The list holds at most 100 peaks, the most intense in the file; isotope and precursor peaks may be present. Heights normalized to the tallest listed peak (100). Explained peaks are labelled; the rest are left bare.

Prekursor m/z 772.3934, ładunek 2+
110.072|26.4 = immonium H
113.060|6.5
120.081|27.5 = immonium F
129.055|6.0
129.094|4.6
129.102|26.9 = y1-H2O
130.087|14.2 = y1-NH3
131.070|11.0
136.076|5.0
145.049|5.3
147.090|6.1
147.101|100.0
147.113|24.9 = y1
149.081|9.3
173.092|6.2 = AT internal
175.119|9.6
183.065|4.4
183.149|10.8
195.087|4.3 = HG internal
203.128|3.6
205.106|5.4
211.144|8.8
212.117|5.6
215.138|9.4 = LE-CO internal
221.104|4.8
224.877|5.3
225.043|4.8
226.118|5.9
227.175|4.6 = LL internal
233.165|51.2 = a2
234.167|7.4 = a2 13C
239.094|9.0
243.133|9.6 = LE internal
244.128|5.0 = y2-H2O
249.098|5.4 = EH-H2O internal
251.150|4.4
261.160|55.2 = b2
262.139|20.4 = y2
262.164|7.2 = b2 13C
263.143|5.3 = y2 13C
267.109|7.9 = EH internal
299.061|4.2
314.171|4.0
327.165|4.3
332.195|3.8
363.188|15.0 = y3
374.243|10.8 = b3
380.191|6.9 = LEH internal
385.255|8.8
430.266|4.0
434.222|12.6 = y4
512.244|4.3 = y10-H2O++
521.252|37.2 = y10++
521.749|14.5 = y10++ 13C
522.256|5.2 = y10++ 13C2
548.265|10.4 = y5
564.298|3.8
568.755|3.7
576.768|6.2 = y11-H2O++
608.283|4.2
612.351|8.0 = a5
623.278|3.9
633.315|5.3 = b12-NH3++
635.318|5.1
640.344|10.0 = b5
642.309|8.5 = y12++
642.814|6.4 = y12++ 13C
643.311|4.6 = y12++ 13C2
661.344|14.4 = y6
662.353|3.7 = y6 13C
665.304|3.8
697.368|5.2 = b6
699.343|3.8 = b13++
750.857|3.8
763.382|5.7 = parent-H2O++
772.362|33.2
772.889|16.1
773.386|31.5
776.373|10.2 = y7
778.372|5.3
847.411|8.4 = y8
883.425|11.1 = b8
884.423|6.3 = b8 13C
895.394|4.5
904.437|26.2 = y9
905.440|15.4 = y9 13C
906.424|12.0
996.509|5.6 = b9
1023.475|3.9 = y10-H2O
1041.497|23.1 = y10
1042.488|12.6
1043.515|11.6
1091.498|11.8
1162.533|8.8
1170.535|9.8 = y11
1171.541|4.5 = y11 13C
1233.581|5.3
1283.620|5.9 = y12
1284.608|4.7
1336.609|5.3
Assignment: FLLEHGADINATDK
Confidence: 99%
Not ruled out: none in contention
PTMs: none | Calculated mass: 1542.7678 Da | Share of listed intensity explained: 59% | Backbone bonds with an ion: 12 of 13 | Protein's organism: Chlamydomonas reinhardtii | Measured neutral mass: 1542.772 Da

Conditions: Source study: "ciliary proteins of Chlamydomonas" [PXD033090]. Derived from Chlamydomonas reinhardtii. Recorded for this sample: strain: 21gr (CC-1690, mt+); genotype: wild type; material: cilia. For digestion, trypsin was used. Acquired on Q Exactive HF with HCD.